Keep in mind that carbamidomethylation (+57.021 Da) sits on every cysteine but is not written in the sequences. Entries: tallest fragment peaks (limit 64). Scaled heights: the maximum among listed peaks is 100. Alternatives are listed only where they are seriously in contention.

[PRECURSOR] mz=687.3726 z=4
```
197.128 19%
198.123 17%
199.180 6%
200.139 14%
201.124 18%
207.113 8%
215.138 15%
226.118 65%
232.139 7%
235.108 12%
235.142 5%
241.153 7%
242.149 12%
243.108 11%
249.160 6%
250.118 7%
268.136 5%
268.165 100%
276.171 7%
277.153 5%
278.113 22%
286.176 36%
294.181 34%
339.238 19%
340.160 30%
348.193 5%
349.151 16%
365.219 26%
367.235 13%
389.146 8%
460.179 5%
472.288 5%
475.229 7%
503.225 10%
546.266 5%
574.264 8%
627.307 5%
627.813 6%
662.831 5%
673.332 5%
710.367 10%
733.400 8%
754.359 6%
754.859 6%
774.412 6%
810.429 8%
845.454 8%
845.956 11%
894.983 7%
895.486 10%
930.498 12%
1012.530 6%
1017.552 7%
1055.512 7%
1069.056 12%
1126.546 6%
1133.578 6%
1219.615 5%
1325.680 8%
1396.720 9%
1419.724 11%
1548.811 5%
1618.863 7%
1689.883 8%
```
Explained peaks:
y2 +FK 294.181
y3 +A 365.219
y8 1017.552
y10 +SD 1219.615
y12 +SL 1419.724
y12++ 710.367
y13++ +K 774.412
y14 +A 1618.863
y15 +A 1689.883
y15++ 845.454
y16++ +V 894.983
y17++ +A 930.498
y19++ +NY 1069.056
b3 +ALT 286.176
y2-H2O 276.171
y2-NH3 277.153
y3-NH3 348.193
b3-H2O 268.165
b4-H2O 367.235
b21-NH3++ 1133.578
internal AVA 242.149
internal PQN 340.160
internal NYA 349.151
internal PQNY 503.225
internal PQNYA 574.264
internal PQNYAV 673.332
y15++ isotope 845.956
y16++ isotope 895.486
Possible peptides:
- ALTVPQNYAVAAKSLSDRFSYVAFK	high
Molecular formula: C127H196N32O36
Bonds covered: 12 of 24
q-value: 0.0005
Observed mass: 2745.461 Da

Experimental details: Protein cleavage by trypsin. Fragmentation: HCD.